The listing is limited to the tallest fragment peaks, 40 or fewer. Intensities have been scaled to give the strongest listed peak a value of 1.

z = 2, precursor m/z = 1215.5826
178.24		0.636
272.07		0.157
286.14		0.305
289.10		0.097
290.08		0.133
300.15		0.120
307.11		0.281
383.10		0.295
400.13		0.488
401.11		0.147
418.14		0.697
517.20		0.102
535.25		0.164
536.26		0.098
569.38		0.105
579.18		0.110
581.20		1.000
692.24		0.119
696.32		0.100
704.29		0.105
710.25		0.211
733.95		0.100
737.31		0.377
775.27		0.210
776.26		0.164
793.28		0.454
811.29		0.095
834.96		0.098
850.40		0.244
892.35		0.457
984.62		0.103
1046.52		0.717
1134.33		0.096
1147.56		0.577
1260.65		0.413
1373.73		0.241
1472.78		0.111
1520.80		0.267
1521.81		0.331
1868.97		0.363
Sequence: (+27.99)-M(+15.99)NQYETVFILTPVLSDEQMK - 0.85
PTMs: formylation on the N-terminus and oxidation on M1
Elemental formula: C107H168N24O36S2
Calculated monoisotopic mass: 2429.1495 Da
Bonds covered: 13 of 19
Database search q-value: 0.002
Protein match: Small ribosomal subunit protein bS6 (rpsF, A0A0H5BL28)
Residues: 1-20
Species: Prevotella intermedia
Measured neutral mass: 2429.151 Da
Marked peaks: 535.25 = y4; 737.31 = y6; 850.40 = y7; 1046.52 = y9; 1147.56 = y10; 1260.65 = y11; 1373.73 = y12; 1520.80 = y13; 290.08 = b2; 418.14 = b3; 581.20 = b4; 710.25 = b5; 811.29 = b6; 272.07 = b2-H2O; 400.13 = b3-H2O; 401.11 = b3-NH3; 517.20 = b4-CH4SO; 692.24 = b5-H2O; 793.28 = b6-H2O; 892.35 = b7-H2O; 1521.81 = y13 13C

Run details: Sampled organism(s): Prevotella intermedia ATCC 25611 = DSM 20706. Experimental condition: strain: ATCC 25611. Protein digestion was performed with trypsin. The instrument in this experiment was Orbitrap Fusion Lumos; ions were fragmented by HCD.